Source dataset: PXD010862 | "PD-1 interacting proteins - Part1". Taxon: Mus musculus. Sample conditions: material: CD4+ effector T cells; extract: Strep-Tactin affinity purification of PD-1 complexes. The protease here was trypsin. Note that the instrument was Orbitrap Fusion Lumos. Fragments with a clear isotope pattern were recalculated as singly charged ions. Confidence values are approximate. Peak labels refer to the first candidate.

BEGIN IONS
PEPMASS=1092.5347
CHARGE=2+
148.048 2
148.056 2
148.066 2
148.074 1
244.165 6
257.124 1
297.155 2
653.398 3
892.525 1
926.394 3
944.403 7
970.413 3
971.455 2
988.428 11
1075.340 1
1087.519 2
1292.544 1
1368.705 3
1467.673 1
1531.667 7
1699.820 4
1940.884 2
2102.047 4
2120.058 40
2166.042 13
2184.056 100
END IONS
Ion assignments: 2184.06 is precursor, 1531.67 is b14, 244.17 is y2, 1699.82 is y16, 1368.71 is y13, 653.40 is y6, 1940.88 is b18, 1292.54 is b11, 1467.67 is b14-CH4SO, 892.53 is y9
Proposed peptides: {"EVQQPSM(+15.99)PVEEPAAPAQLPK and a sodium ion in place of a proton (+21.982 Da), position not fixed by the fragments": "about even"}